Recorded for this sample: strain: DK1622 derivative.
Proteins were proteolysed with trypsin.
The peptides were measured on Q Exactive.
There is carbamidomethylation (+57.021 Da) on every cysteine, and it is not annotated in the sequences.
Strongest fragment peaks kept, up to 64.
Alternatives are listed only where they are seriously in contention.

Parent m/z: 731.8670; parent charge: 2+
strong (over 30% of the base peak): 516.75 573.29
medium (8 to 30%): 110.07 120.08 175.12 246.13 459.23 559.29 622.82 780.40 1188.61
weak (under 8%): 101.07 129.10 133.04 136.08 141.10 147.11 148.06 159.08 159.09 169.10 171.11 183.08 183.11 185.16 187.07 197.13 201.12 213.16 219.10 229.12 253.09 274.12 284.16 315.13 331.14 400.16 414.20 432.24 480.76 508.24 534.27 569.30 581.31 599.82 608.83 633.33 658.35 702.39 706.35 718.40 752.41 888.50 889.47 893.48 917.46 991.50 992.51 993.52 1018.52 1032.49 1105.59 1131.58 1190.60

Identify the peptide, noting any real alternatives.
* RYEALFHDLVAE, 0.99

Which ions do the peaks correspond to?
b8++ at 516.75, b9++ at 573.29, H immonium at 110.07, b6 at 780.40, F immonium at 120.08, b10++ at 622.82, b7++ at 459.23, int. HD at 253.09, b5 at 633.33, b8 at 1032.49, int. DL at 229.12, b7 at 917.46, y2 at 219.10, b11++ at 658.35, int. VA at 171.11, int. LV-CO at 185.16, int. DL-CO at 201.12, Y immonium at 136.08, int. FHD at 400.16, int. LV at 213.16, y1 at 148.06, b8-NH3++ at 508.24, a6 at 752.41, a7 at 889.47

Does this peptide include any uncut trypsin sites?
1 found, after R1.